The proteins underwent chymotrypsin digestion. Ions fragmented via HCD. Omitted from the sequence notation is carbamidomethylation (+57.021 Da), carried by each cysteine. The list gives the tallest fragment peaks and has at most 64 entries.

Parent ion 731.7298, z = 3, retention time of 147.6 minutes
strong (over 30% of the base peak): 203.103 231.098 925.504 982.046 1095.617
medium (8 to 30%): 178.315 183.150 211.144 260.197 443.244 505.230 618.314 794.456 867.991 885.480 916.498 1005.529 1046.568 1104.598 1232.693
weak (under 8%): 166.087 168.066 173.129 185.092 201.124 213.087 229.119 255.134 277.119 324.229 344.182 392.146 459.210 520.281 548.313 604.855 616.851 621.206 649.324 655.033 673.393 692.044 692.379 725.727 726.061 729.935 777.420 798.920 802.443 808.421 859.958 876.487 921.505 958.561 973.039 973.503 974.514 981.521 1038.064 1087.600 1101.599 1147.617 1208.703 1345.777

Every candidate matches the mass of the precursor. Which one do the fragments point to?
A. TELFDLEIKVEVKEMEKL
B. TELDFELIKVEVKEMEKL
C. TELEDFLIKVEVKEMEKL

(B)
Tally of matched b and y ions: 17 for A, 20 for B and 17 for C.

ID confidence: 99%
Peak labels: [(201.124, "internal LD-CO"), (203.103, "a2"), (213.087, "b2-H2O"), (229.119, "internal LD"), (231.098, "b2"), (260.197, "y2"), (277.119, "internal FE"), (344.182, "b3"), (392.146, "internal DFE"), (459.210, "b4"), (505.230, "internal ELDF"), (520.281, "y4"), (616.851, "y10^2+"), (649.324, "y5"), (655.033, "y16^3+"), (673.393, "y11^2+"), (725.727, "parent-H2O^3+"), (726.061, "parent-NH3^3+"), (729.935, "y12^2+"), (777.420, "y6"), (794.456, "y13^2+"), (867.991, "y14^2+"), (876.487, "y7"), (916.498, "y15-H2O^2+"), (925.504, "y15^2+"), (973.039, "y16-H2O^2+"), (982.046, "y16^2+"), (1005.529, "y8"), (1038.064, "y17-NH3^2+"), (1046.568, "y17^2+"), (1104.598, "y9"), (1232.693, "y10"), (1345.777, "y11")]